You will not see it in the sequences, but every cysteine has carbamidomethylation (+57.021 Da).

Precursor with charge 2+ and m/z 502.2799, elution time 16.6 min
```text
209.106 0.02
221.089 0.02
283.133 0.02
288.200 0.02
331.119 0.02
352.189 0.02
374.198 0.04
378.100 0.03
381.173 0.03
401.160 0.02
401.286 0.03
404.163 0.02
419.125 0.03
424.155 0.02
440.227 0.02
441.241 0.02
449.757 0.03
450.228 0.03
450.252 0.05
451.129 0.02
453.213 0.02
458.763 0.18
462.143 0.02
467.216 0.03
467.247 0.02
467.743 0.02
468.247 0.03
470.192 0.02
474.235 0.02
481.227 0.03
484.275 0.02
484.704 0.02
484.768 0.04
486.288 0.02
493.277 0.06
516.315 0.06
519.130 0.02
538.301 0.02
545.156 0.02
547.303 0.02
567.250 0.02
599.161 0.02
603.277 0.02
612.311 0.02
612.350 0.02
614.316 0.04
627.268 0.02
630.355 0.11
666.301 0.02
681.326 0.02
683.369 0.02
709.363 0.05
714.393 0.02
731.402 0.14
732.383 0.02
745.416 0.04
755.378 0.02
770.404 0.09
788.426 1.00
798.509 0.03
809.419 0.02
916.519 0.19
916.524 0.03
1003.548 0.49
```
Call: SKGTNDLIR (99%)
Elemental formula: C41H74N14O15 | Explained intensity: 67% | Bond coverage: 7 of 8 | From protein: DNA recombination-mediator protein A, SMF family (dprA, A0A0H3C9B5) | Neutral mass: 1002.545 Da | Order not shown by the fragments: I8-R9
Peaks accounted for:
  288.20 y2
  374.20 b4
  401.29 y3
  449.76 y8-H2O 2+
  450.25 y8-NH3 2+
  458.76 y8 2+
  493.28 precursor-H2O 2+
  516.32 y4
  603.28 b6
  612.35 y5-H2O
  630.36 y5
  731.40 y6
  788.43 y7
  916.52 y8
  1003.55 precursor

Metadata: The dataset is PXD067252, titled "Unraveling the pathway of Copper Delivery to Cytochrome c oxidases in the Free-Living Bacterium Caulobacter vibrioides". Biological source: Caulobacter vibrioides NA1000. The sample: strain: NA1000; material: whole cells. Protease used: trypsin. Which instrument? timsTOF Pro.